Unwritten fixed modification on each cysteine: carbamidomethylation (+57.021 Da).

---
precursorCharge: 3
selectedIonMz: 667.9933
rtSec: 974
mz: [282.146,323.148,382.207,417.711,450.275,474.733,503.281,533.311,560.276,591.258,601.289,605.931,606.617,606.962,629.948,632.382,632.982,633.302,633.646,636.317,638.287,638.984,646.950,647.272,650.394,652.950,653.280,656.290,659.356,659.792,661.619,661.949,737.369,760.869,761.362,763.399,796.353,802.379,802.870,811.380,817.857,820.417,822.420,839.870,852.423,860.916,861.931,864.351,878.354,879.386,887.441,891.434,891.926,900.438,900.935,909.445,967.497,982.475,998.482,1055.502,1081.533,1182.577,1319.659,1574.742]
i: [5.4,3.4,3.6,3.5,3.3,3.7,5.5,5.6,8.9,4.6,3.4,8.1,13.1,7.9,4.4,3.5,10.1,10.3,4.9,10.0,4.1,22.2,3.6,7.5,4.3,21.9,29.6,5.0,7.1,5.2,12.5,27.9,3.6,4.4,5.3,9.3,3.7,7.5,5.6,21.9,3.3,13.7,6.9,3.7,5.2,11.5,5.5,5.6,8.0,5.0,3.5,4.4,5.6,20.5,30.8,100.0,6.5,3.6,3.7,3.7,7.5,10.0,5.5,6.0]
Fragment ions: 503.281 y5; 763.399 y7; 382.207 y7++; 820.417 y8; 967.497 y9; 1081.533 y10; 1319.659 y12; 760.869 y14++; 811.380 y15++; 860.916 y16++; 909.445 y17++; 638.984 y18+++; 282.146 b3; 1182.577 b11; 802.870 y15-NH3++; 900.438 y17-H2O++; 900.935 y17-NH3++; 802.379 b8-H2O
Possible sequences:
#1 SPPVTNSHTNFGPYTGTPK (prob. 99%)
Precursor error: -0.6 ppm
Cleavages seen: 11 of 18
Protein match: Membrane protein (MXAN_6083, Q1CZF5)
Residues: 2-20

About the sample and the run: Biological source: Myxococcus xanthus. Cells with biotin 100 µM and cephalexin 35 µg/ml for 4 h; RIPA lysis, streptavidin bead enrichment, on-bead trypsin digest, C18 desalting; nanoLC C18 40 min gradient, Orbitrap Exploris 480, data-dependent acquisition. Conditions of this sample: material: cells; treatment: biotin 100 µM and cephalexin 35 µg/ml; time: 4 h; medium: 1% CTT liquid medium; extract: streptavidin enrichment of biotinylated proteins, on-bead tryptic digest. Digestion enzyme: trypsin. Instrument: Orbitrap Exploris 480; fragmentation: HCD.